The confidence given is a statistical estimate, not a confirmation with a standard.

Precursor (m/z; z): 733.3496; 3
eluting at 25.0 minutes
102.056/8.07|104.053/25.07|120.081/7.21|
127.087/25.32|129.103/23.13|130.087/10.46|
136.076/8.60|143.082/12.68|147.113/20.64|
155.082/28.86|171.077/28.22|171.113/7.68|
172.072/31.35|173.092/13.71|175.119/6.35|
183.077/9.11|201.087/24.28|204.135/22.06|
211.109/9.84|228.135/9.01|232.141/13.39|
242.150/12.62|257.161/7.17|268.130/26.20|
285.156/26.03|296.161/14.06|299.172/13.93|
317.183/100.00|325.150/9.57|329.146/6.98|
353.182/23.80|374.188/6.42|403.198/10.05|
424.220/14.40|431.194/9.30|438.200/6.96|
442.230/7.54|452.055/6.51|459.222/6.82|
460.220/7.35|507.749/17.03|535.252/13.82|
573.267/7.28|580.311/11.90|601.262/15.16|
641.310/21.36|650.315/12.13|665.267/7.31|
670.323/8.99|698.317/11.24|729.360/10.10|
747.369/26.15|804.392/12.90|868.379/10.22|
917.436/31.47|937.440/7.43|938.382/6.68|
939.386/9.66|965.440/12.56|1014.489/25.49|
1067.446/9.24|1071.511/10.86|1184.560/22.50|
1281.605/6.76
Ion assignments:
102.056 → a1
104.053 → immonium M
127.087 → internal GP-CO
129.103 → y1-H2O
130.087 → y1-NH3
136.076 → immonium Y
143.082 → internal P(ox)G-CO
147.113 → y1
155.082 → internal GP
171.077 → internal P(ox)G
171.113 → internal LG
173.092 → a2
183.077 → b2-H2O
201.087 → b2
204.135 → y2
211.109 → internal PP(ox)
228.135 → internal GAV
242.150 → internal ALG
268.130 → internal GPP(ox)
285.156 → internal GAVG
296.161 → b3-H2O
299.172 → y3-H2O
317.183 → y3
325.150 → internal GPP(ox)G
353.182 → b4-H2O
374.188 → y7++
424.220 → b5-H2O
431.194 → internal PP(ox)GY
438.200 → internal P(ox)GPP(ox)G
442.230 → b5
459.222 → y9++
507.749 → y10++
535.252 → internal PP(ox)GPP(ox)G
580.311 → b7-H2O
601.262 → internal P(ox)GPP(ox)GY
641.310 → y13++
650.315 → y6
729.360 → b8
747.369 → y7
804.392 → y8
1071.511 → y11
1281.605 → b14
Proposed peptide: EALGAVGMMGPP(ox)GPP(ox)GPP(ox)GYP(ox)GK [0.75]; else another sequence or form [0.25]

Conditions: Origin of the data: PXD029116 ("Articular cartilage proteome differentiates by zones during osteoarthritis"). organism=Homo sapiens. The digest was prepared with trypsin. Tandem mass spectra were obtained on Q Exactive.